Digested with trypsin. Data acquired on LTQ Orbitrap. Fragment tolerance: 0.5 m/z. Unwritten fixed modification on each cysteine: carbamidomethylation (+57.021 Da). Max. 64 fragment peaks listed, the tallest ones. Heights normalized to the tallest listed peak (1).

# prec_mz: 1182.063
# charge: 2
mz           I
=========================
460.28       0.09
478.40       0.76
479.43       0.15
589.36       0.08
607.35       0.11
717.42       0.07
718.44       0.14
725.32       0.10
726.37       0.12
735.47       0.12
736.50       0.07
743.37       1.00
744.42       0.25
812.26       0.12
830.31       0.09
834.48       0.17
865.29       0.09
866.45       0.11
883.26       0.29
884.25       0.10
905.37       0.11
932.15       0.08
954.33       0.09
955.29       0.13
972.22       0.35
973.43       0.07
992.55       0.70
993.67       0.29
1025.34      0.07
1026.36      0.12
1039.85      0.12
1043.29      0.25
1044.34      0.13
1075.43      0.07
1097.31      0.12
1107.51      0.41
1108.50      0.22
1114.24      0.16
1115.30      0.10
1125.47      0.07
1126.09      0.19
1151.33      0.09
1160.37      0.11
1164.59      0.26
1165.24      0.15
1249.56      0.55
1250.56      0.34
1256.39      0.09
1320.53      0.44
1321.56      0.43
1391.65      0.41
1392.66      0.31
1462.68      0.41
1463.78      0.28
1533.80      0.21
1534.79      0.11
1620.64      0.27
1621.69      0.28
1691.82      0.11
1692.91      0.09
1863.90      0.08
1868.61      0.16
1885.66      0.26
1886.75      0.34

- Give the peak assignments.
  478.40  y4
607.35  y5
735.47  y6
834.48  y7
905.37  y8
992.55  y9
1107.51  y10
1249.56  y12
1320.53  y13
1391.65  y14
1462.68  y15
1533.80  y16
1620.64  y17
1691.82  y18
932.15  y20++
1039.85  y22++
1075.43  y23++
1125.47  y24++
743.37  b8
830.31  b9
972.22  b11
1043.29  b12
1114.24  b13
1256.39  b15
1885.66  b21
460.28  y4-H2O
589.36  y5-H2O
717.42  y6-H2O
718.44  y6-NH3
725.32  b8-H2O
726.37  b8-NH3
812.26  b9-H2O
883.26  b10-H2O
954.33  b11-H2O
955.29  b11-NH3
1025.34  b12-H2O
1026.36  b12-NH3
1097.31  b13-NH3
479.43  y4 isotope
736.50  y6 isotope
744.42  b8 isotope
993.67  y9 isotope
1044.34  b12 isotope
1108.50  y10 isotope
1115.30  b13 isotope
1250.56  y12 isotope
1321.56  y13 isotope
1392.66  y14 isotope
1463.78  y15 isotope
1534.79  y16 isotope
1621.69  y17 isotope
1692.91  y18 isotope
1886.75  b21 isotope

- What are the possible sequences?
  (ac)-ATATNGNASAAAAAADSAVQEPPHK
Confidence: 0.99

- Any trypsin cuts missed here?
  There are none.

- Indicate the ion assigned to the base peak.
  The peak at m/z 743.37 is the ion b8, which here means the first 8 residues (ATATNGNA), charge 1+.

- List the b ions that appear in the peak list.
  b8, b9, b11, b12, b13, b15 and b21.

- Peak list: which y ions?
  y4, y5, y6, y7, y8, y9, y10, y12, y13, y14, y15, y16, y17, y18, y20, y22, y23 and y24.